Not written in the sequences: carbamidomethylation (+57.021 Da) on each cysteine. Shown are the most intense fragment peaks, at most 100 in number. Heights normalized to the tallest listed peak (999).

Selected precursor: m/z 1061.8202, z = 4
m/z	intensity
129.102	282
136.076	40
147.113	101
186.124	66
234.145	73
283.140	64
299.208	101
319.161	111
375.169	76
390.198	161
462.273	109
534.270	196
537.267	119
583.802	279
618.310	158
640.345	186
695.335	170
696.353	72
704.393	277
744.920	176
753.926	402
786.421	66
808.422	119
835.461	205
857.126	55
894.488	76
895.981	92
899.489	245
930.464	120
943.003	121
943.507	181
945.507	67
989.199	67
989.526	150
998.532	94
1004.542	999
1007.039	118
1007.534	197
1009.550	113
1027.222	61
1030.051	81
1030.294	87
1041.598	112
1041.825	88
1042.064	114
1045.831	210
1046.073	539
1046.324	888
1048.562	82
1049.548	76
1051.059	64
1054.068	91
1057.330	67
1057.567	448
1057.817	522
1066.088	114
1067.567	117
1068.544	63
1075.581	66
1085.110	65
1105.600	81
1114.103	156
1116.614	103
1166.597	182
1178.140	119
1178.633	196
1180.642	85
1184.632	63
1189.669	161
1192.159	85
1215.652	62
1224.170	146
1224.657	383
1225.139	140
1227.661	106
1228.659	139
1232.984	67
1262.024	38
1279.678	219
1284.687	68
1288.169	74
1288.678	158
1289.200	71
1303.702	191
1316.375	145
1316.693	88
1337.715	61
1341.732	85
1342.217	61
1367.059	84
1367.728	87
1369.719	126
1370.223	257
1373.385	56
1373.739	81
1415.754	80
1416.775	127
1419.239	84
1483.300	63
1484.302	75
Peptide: KGIYSFSFHVIKVYQSQTIQVNLM[Oxidation]LNGKPVISAFAGDK (prob. 0.99)
Modified residues: oxidation on M24
Theoretical neutral mass: 4243.2504 Da
Explained intensity: 63%
Bonds covered: 29 of 37
From protein: Cerebellin-4 (CBLN4, Q9NTU7)
Location: 117-154
Species: Homo sapiens
Observed mass: 4243.252 Da
Order taken from the database: K1-G2, S5-F8, G27-K28, P29-V30, S32-A33, G36-D37
Assigned peaks:
mz,ion
147.11,y1+
319.16,y3+
390.20,y4+
537.27,y5+
695.34,y7+
808.42,y8+
1004.54,y10+
1189.67,y12+
1303.70,y13+
1416.78,y14+
895.98,y17++
945.51,y18++
1009.55,y19++
1066.09,y20++
1116.61,y21++
1180.64,y22++
1224.17,y23++
1288.17,y24++
1369.72,y25++
1419.24,y26++
1483.30,y27++
989.20,y27+++
1105.60,y30+++
186.12,b2+
299.21,b3+
462.27,b4+
930.46,b8+
534.27,b9++
1166.60,b10+
583.80,b10++
1279.68,b11+
640.35,b11++
704.39,b12++
753.93,b13++
835.46,b14++
899.49,b15++
943.00,b16++
1007.04,b17++
1057.57,b18++
1114.10,b19++
1178.14,b20++
1227.66,b21++
1284.69,b22++
894.49,b23+++
943.51,b24+++
129.10,y1-H2O+
1192.16,y23-CH4SO++
1215.65,y23-NH3++
1337.72,y25-CH4SO++
744.92,b13-H2O++
998.53,b17-NH3++
1048.56,b18-H2O++
1057.33,precursor-H2O++++
375.17,int NLM[Oxidation]
136.08,Y immonium
989.53,y27+++ isotope
1007.53,b17++ isotope
1178.63,b20++ isotope
1288.68,y24++ isotope
1370.22,y25++ isotope

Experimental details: The origin of the sample is Homo sapiens. Enzyme used for proteolysis: trypsin. How were the ions fragmented? By HCD.